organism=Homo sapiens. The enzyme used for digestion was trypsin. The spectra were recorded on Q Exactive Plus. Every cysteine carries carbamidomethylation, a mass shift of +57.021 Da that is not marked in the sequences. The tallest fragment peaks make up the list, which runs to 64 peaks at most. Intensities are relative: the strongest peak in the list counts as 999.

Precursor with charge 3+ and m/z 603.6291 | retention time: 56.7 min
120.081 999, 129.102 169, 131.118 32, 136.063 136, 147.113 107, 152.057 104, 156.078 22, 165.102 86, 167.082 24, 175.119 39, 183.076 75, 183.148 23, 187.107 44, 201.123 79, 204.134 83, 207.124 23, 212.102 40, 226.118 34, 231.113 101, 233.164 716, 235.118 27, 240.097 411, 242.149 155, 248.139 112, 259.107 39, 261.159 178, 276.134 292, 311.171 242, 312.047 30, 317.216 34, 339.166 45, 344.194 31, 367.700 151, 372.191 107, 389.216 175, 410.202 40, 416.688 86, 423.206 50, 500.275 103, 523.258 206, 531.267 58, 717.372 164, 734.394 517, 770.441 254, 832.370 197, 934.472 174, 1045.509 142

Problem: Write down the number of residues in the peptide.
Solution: It has 15 residues.

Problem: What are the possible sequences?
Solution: LFQFLQAEPHNS(+79.97)LGK, probability 99%

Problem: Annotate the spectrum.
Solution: 120.081 is F immonium, 129.102 is y1-H2O, 147.113 is y1, 187.107 is y2-NH3, 204.134 is y2, 207.124 is internal PH-CO, 233.164 is a2, 235.118 is internal PH, 242.149 is internal LQ, 248.139 is internal FQ-CO, 261.159 is b2, 276.134 is internal FQ, 317.216 is y3, 367.700 is y7-H3PO4++, 372.191 is b3-NH3, 389.216 is b3, 416.688 is y7++, 734.394 is y7-H3PO4, 832.370 is y7, 934.472 is y9-H3PO4

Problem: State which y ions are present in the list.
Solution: y1, y2, y3 and y7.